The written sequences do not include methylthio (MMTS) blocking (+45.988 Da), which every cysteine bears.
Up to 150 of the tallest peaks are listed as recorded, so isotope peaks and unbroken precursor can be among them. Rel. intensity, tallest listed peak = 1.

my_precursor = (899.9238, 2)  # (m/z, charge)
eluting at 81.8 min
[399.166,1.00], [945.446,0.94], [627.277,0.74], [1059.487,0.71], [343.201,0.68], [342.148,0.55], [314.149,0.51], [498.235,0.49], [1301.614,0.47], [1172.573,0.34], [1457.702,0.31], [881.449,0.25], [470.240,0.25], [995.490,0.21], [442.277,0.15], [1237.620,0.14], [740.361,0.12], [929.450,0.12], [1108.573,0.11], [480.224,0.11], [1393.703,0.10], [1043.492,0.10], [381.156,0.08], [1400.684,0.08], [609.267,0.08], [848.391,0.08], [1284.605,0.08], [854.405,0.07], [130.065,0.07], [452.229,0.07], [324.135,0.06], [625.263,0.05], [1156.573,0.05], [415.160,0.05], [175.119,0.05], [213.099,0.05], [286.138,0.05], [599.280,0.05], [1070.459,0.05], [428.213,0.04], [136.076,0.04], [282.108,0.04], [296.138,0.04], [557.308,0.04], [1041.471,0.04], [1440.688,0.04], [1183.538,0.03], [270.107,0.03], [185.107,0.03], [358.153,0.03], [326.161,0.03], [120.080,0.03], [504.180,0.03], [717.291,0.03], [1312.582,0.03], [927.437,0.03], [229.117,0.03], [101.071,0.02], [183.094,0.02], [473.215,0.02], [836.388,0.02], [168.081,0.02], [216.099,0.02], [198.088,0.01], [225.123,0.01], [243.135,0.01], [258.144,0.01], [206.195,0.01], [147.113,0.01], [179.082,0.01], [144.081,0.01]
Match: [+26.0157]-EWGVEINPGSM[+15.9949]DVPAR, probability 85%
Modifications: an acetaldehyde adduct on the N-terminus and oxidation on M11; Precursor error: -1.4 ppm; Bond coverage: 10 of 15; Measured neutral mass: 1797.833 Da; Order taken from the database: E1-W2, G9-M11, V13-A15
Assignments:
ion	m/z
y1+	175.12
y4+	442.28
y5+	557.31
y8+	848.39
y9+	945.45
y10+	1059.49
y11+	1172.57
y12+	1301.61
y13+	1400.68
y14+	1457.70
b2+	342.15
b3+	399.17
b4+	498.24
b5+	627.28
b6+	740.36
b7+	854.41
y9-CH4SO+	881.45
y9-H2O+	927.44
y10-CH4SO+	995.49
y10-H2O+	1041.47
y11-CH4SO+	1108.57
y12-CH4SO+	1237.62
y14-CH4SO+	1393.70
y14-NH3+	1440.69
b2-H2O+	324.14
b3-H2O+	381.16
b4-H2O+	480.22
b5-H2O+	609.27
b7-H2O+	836.39
a2+	314.15
a4+	470.24
a5+	599.28
int EI-H2O	225.12
int VE	229.12
int EI	243.14
int GVE	286.14

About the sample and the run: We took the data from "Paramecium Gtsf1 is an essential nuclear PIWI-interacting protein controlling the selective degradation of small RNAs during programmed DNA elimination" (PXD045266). This one is from Paramecium triaurelia. The sample: strain: 51; material: whole cells; time: about 1.5 h before onset of autogamy; extract: anti-FLAG immunoprecipitation. Protease: trypsin. Instrument used: LTQ Orbitrap Elite.